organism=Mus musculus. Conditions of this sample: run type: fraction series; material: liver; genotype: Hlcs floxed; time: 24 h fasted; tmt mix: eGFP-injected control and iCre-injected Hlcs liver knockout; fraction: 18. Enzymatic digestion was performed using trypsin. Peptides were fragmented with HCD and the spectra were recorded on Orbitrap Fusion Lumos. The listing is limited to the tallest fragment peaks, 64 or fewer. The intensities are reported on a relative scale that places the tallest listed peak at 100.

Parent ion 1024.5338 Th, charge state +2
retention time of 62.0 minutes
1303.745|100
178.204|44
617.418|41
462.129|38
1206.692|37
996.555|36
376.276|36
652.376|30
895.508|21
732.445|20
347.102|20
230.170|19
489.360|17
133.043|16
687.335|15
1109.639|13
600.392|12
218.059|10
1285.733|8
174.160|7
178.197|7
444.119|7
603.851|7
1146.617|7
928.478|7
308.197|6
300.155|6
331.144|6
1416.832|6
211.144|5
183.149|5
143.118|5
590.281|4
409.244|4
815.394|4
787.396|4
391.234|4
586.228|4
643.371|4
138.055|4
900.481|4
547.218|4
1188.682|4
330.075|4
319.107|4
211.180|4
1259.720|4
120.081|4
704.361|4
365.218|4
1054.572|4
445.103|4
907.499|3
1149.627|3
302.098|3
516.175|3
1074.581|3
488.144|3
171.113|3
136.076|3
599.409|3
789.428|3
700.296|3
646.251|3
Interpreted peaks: imm C(cam) 133.043; imm Y 136.076; a2 143.118; b2 171.113; internal LP-CO 183.149; internal LP 211.144; internal C[+57.0215]G 218.059; whole tag 230.170; internal GED 302.098; internal LPP 308.197; b3 331.144; internal C[+57.0215]GE 347.102; y1 376.276; internal PPLT 409.244; internal C[+57.0215]GED 462.129; y2 489.360; internal PLTYD 590.281; y3-H2O 599.409; y3-NH3 600.392; y8(2+) 603.851; y3 617.418; y9-H2O(2+) 643.371; y9(2+) 652.376; internal PPLTYD 687.335; y4 732.445; y5 895.508; y6 996.555; y7 1109.639; y8-H2O 1188.682; y8 1206.692; y9-H2O 1285.733; y9 1303.745; y10 1416.832
Peptide: AVC[+57.0215]GEDLPPLTYDQLK[+229.1629]
Confidence: very high, 99%
PTMs: carbamidomethylation on C3 and a TMT 6/10/11-plex tag on K16 | Protein: Lanosterol 14-alpha demethylase (Cyp51a1, Q8K0C4) | Location: 343-358